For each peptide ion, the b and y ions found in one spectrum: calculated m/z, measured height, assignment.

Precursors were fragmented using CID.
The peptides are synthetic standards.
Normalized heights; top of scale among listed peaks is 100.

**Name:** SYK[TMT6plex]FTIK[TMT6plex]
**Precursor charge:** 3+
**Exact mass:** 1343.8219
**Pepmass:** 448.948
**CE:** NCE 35
m/z (Th) | INTENSITY | ion
245.1835 | 5 | y2 2+
251.1026 | 6 | b2
295.7074 | 5 | y3 2+
304.6839 | 9 | b3 2+
369.2416 | 27 | y4 2+
376.2757 | 98 | y1
378.2181 | 28 | b4 2+
428.7419 | 100 | b5 2+
485.2840 | 45 | b6 2+
489.3598 | 95 | y2
547.8705 | 32 | y5 2+
590.4075 | 38 | y3
608.3605 | 35 | b3
629.4022 | 4 | y6 2+
737.4759 | 4 | y4
755.4290 | 6 | b4
856.4766 | 1 | b5

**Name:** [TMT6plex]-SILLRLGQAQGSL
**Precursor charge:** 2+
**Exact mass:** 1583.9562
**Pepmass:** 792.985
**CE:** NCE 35
m/z (Th) | INTENSITY | ion
317.2022 | 23 | b1
404.2140 | 3 | y4
430.2863 | 32 | b2
463.3234 | 1 | b6 2+
475.2511 | 3 | y5
491.8342 | 4 | b7 2+
543.3704 | 46 | b3
555.8635 | 18 | b8 2+
591.3820 | 25 | b9 2+
603.3097 | 2 | y6
634.8879 | 1 | y12 2+
655.4113 | 100 | b10 2+
656.4544 | 36 | b4
660.3311 | 3 | y7
683.9221 | 73 | b11 2+
727.4380 | 79 | b12 2+
773.4152 | 5 | y8
812.5555 | 22 | b5
925.6396 | 12 | b6
929.5163 | 31 | y9
982.6611 | 15 | b7
1042.6003 | 41 | y10
1110.7196 | 17 | b8
1155.6844 | 47 | y11
1181.7567 | 17 | b9
1268.7686 | 27 | y12
1309.8153 | 5 | b10
1366.8368 | 3 | b11

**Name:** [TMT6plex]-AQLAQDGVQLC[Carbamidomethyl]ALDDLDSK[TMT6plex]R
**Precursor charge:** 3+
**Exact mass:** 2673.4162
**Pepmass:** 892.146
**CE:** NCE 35
m/z (Th) | INTENSITY | ion
301.2073 | 11 | b1
310.2081 | 48 | y3 2+
367.7216 | 3 | y4 2+
424.2636 | 33 | y5 2+
429.2659 | 25 | b2
481.7770 | 41 | y6 2+
532.3768 | 1 | y2
539.2905 | 4 | y7 2+
542.3500 | 24 | b3
595.8326 | 3 | y8 2+
613.3871 | 25 | b4
619.4089 | 25 | y3
631.3511 | 9 | y9 2+
711.3665 | 7 | y10 2+
734.4358 | 6 | y4
741.4457 | 17 | b5
767.9084 | 12 | y11 2+
831.9377 | 9 | y12 2+
847.5199 | 16 | y5
856.4726 | 79 | b6
881.4720 | 2 | y13 2+
909.9827 | 100 | y14 2+
913.4941 | 24 | b7
962.5468 | 18 | y6
967.4962 | 6 | y15 2+
1012.5625 | 25 | b8
1031.5255 | 7 | y16 2+
1067.0441 | 27 | y17 2+
1077.5737 | 15 | y7
1123.5861 | 17 | y18 2+
1140.6211 | 15 | b9
1187.6154 | 8 | y19 2+
1190.6578 | 9 | y8
1250.6595 | 23 | b19 2+
1253.7051 | 9 | b10
1261.6949 | 19 | y9
1413.7357 | 3 | b11
1421.7256 | 8 | y10
1484.7728 | 2 | b12
1534.8097 | 4 | y11
1597.8569 | 1 | b13
1662.8683 | 4 | y12
1712.8839 | 13 | b14
1818.9581 | 2 | y14
1827.9109 | 8 | b15

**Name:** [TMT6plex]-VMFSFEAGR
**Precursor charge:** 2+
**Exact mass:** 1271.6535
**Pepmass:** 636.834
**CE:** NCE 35
m/z (Th) | INTENSITY | ion
216.6137 | 1 | y4 2+
232.1404 | 2 | y2
303.1775 | 56 | y3
329.2386 | 42 | b1
432.2201 | 10 | y4
460.2791 | 30 | b2
579.2885 | 20 | y5
607.3475 | 34 | b3
666.3206 | 27 | y6
694.3796 | 25 | b4
813.3890 | 39 | y7
841.4479 | 25 | b5
944.4294 | 88 | y8
970.4905 | 100 | b6
1041.5277 | 25 | b7
1098.5492 | 24 | b8

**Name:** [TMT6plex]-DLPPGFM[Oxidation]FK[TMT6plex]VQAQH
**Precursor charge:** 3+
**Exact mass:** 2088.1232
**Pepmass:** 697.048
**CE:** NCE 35
m/z (Th) | INTENSITY | ion
345.1971 | 27 | b1
355.1725 | 13 | y3
458.2812 | 40 | b2
483.2310 | 7 | y4
543.8165 | 7 | y7 2+
555.3340 | 7 | b3
582.2994 | 20 | y5
617.3342 | 13 | y8 2+
652.3867 | 13 | b4
709.4082 | 20 | b5
754.4228 | 53 | b9 2+
803.9570 | 60 | b10 2+
816.4319 | 27 | y12 2+
856.4766 | 20 | b6
867.9863 | 73 | b11 2+
872.9739 | 13 | y13 2+
903.5049 | 80 | b12 2+
939.5573 | 7 | y6
967.5341 | 100 | b13 2+

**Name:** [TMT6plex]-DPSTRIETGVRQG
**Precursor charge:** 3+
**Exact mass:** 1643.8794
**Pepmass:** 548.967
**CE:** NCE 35
m/z (Th) | INTENSITY | ion
230.1373 | 2 | y4 2+
345.1971 | 31 | b1
393.7190 | 2 | b5 2+
442.2499 | 1 | b2
514.7823 | 5 | b7 2+
516.2889 | 5 | y5
529.2819 | 2 | b3
593.8169 | 2 | b9 2+
617.3365 | 5 | y6
630.3297 | 2 | b4
643.3511 | 6 | b10 2+
650.8521 | 100 | y12 2+
746.3792 | 3 | y7
859.4632 | 2 | y8

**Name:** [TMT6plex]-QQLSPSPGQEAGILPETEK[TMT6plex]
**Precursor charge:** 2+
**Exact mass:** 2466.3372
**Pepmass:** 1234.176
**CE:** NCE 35
m/z (Th) | INTENSITY | ion
358.2288 | 5 | b1
376.2757 | 7 | y1
486.2874 | 20 | b2
505.3183 | 3 | y2
599.3714 | 26 | b3
606.3660 | 18 | y3
658.3690 | 5 | y10 2+
686.4034 | 40 | b4
735.4086 | 1 | y4
783.4562 | 1 | b5
799.4354 | 1 | y13 2+
832.4614 | 100 | y5
842.9514 | 1 | y14 2+
870.4882 | 29 | b6
891.4778 | 2 | y15 2+
934.9938 | 2 | y16 2+
945.5454 | 44 | y6
1024.5625 | 4 | b8
1058.6295 | 6 | y7
1115.6510 | 20 | y8
1152.6211 | 8 | b9
1186.6881 | 21 | y9
1281.6637 | 13 | b10
1315.7307 | 9 | y10
1352.7008 | 13 | b11
1409.7222 | 9 | b12
1443.7892 | 2 | y11
1500.8107 | 3 | y12
1522.8063 | 42 | b13
1597.8635 | 36 | y13
1635.8904 | 70 | b14
1684.8955 | 5 | y14
1781.9482 | 48 | y15
1861.9857 | 9 | b16
1868.9803 | 21 | y16
1963.0334 | 2 | b17
1982.0643 | 6 | y17

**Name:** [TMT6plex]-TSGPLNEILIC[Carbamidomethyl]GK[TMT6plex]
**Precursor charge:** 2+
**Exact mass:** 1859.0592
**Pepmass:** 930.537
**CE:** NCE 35
m/z (Th) | INTENSITY | ion
331.2179 | 12 | b1
376.2757 | 16 | y1
418.2499 | 18 | b2
433.2972 | 26 | y2
475.2714 | 18 | b3
572.3242 | 3 | b4
593.3278 | 100 | y3
685.4082 | 18 | b5
706.4119 | 62 | y4
765.4316 | 1 | y12 2+
799.4511 | 40 | b6
819.4960 | 69 | y5
932.5800 | 2 | y6
1041.5778 | 47 | b8
1061.6227 | 26 | y7
1154.6619 | 70 | b9
1175.6655 | 29 | y8
1267.7460 | 64 | b10
1288.7496 | 4 | y9
1385.8024 | 26 | y10
1427.7766 | 14 | b11
1442.8239 | 25 | y11
1484.7980 | 9 | b12
1529.8558 | 33 | y12